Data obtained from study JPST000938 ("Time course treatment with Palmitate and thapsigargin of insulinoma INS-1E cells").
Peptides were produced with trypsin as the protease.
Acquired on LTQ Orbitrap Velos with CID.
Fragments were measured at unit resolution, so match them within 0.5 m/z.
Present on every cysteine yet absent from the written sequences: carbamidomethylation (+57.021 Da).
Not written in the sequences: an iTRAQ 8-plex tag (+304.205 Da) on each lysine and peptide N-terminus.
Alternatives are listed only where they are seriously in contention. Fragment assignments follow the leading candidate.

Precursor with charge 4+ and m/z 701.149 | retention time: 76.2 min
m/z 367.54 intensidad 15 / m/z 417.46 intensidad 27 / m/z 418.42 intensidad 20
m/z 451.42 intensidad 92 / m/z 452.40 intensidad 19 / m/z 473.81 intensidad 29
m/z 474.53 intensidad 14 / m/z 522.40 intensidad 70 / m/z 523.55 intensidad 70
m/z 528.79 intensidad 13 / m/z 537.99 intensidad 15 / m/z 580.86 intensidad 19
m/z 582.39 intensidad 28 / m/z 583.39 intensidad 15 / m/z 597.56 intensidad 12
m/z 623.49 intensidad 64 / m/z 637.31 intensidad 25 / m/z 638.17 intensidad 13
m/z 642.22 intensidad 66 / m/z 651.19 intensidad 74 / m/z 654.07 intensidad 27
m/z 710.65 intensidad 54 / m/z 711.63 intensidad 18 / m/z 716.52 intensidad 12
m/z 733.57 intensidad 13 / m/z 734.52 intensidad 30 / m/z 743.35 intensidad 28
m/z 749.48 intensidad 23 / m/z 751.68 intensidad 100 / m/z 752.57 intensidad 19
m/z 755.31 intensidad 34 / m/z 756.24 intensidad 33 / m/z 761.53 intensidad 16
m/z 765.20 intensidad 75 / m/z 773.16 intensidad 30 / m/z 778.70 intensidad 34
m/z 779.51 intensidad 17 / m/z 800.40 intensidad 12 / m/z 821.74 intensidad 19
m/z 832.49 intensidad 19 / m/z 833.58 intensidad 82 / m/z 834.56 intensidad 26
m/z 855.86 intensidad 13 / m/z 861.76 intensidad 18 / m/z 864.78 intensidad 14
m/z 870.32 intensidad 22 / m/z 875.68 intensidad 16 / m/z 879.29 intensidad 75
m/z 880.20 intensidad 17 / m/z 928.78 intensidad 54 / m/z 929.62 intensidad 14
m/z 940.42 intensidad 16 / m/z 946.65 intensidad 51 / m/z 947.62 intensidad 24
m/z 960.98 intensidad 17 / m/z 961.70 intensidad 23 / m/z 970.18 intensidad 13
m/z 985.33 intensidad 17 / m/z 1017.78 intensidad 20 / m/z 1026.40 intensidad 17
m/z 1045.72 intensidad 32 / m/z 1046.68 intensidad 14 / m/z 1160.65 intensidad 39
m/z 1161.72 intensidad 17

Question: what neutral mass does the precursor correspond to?
Neutral mass: 2800.567 Da; formula: (m/z − 1.00728) × 4.

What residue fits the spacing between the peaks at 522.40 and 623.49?
The spacing comes out at 101.09. That corresponds to threonine (T), residue mass 101.05.

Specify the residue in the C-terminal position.
K (lysine).

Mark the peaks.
{"y1": 451.42, "y1 isotope": 452.40, "y2": 522.40, "y7++": 537.99, "y3": 623.49, "y9++": 651.19, "b4-H2O": 716.52, "y4-H2O": 733.57, "b4": 734.52, "b11++ or y4": 751.68, "y11++": 765.20, "y12++": 821.74, "b5": 833.58, "b5 isotope": 834.56, "y13++": 879.29, "y14++": 928.78, "b6": 946.65, "b6 isotope": 947.62, "y15++": 985.33, "b7": 1045.72, "b7 isotope": 1046.68, "b8": 1160.65, "b8 isotope": 1161.72}

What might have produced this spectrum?
ISDNVLVDINNPEPLIQTAK
Est. probability: 99%

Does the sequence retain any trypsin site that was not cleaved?
No, none.